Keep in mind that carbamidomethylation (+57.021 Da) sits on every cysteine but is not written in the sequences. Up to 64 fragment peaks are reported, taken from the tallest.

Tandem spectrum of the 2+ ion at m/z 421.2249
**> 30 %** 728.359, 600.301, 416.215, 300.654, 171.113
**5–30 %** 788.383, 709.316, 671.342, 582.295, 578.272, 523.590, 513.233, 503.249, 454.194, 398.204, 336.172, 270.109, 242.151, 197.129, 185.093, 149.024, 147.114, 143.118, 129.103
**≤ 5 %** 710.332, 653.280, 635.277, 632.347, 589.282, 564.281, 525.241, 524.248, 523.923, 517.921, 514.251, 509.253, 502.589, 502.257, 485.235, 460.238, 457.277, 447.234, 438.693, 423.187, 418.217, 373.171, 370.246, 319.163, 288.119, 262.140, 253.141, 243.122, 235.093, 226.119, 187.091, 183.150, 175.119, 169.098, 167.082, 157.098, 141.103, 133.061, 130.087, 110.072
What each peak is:
y1	147.114
y2	262.140
y3	319.163
y4	416.215
y5	503.249
y6	600.301
y6^2	300.654
y7	671.342
y7^2	336.172
y8	728.359
b2	171.113
b3	242.151
y1-H2O	129.103
y1-NH3	130.087
y4-H2O	398.204
y5-H2O	485.235
y5-H2O^2	243.122
y6-H2O	582.295
a2	143.118
int. AP-CO	141.103
int. PS-CO	157.098
int. PS-H2O	167.082
int. AP	169.098
int. PS	185.093
int. GAP	226.119
int. PGD	270.109
int. PSPGD	454.194
Possible peptides: {"LGAPSPGDK": "confident, 99%"}
PTMs: none; Chemical formula: C36H60N10O13; Precursor error: +1.3 ppm; Share of listed intensity explained: 80%; Backbone bonds with an ion: 8 of 8; Source protein: Napsin-A (NAPSA, O96009); Location: 56-64; Taxon: Homo sapiens; Order not fixed by the main ion series: none

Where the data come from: Species: Homo sapiens. Proteolysis was carried out with trypsin. Ions fragmented via HCD.